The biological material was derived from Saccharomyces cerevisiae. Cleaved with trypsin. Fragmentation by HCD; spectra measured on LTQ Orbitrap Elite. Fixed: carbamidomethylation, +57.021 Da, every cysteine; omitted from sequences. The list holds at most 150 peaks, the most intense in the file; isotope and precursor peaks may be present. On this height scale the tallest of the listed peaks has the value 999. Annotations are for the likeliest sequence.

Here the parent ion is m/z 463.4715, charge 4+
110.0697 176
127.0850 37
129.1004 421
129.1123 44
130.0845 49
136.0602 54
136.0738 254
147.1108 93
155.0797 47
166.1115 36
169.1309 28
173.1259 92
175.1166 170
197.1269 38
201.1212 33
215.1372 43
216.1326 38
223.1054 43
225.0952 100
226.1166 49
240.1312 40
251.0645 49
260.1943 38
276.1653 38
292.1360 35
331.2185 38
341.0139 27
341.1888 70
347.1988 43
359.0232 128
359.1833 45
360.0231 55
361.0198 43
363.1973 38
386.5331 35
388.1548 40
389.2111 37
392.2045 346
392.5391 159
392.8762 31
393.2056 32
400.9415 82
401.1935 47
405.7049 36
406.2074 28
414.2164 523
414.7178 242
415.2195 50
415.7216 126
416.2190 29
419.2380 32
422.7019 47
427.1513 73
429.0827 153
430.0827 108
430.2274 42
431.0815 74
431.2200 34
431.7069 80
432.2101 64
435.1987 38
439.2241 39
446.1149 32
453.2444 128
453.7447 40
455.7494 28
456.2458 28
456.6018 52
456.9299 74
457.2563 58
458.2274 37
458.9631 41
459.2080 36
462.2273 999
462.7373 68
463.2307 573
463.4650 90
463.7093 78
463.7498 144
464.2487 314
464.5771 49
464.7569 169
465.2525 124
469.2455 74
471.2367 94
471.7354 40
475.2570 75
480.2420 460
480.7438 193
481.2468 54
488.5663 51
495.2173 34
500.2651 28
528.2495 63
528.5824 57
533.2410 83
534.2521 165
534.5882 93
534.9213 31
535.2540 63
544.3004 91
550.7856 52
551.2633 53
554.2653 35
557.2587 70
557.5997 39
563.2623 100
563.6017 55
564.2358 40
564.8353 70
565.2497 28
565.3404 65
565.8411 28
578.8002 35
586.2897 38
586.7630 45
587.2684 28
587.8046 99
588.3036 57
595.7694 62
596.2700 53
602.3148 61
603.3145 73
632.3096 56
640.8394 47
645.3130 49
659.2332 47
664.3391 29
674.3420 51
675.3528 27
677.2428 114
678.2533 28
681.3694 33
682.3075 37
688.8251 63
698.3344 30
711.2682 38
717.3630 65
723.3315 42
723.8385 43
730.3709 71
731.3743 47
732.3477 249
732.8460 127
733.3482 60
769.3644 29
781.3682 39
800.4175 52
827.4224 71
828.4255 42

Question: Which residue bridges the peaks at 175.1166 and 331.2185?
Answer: Taking the difference yields 156.1019, in agreement with arginine (R), residue mass 156.1011.

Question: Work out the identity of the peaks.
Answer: immonium H = 110.0697 | immonium R = 129.1123 | immonium Y = 136.0738 | y2(2+) = 166.1115 | y1 = 175.1166 | a2 = 223.1054 | y2 = 331.2185 | y5(2+) = 359.1833 | y8(3+) = 363.1973 | b3 = 388.1548 | y9(3+) = 392.2045 | y9(3+) M+1 = 392.5391 | y9(3+) M+2 = 392.8762 | y13(4+) = 400.9415 | y13(4+) M+1 = 401.1935 | y14(4+) = 422.7019 | int. HSSD = 427.1513 | precursor-H2O(4+) = 458.9631 | precursor-NH3(4+) = 459.2080 | precursor(4+) = 463.4650 | y7-H2O(2+) = 471.2367 | y7-H2O(2+) M+1 = 471.7354 | y7(2+) = 480.2420 | y7(2+) M+1 = 480.7438 | y7(2+) M+2 = 481.2468 | y12(3+) = 488.5663 | int. KELE = 500.2651 | y13(3+) = 534.2521 | y13(3+) M+1 = 534.5882 | y13(3+) M+2 = 534.9213 | y14(3+) = 563.2623 | y14(3+) M+1 = 563.6017 | y9-H2O(2+) = 578.8002 | y9(2+) = 587.8046 | y9(2+) M+1 = 588.3036 | y10(2+) = 645.3130 | b6-H2O = 659.2332 | b6 = 677.2428 | y11(2+) = 688.8251 | y5 = 717.3630 | y12-NH3(2+) = 723.8385 | y12(2+) = 732.3477 | y12(2+) M+1 = 732.8460 | y12(2+) M+2 = 733.3482

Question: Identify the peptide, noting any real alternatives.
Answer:
1. YSHSSDSKELEQERR - very high, 99%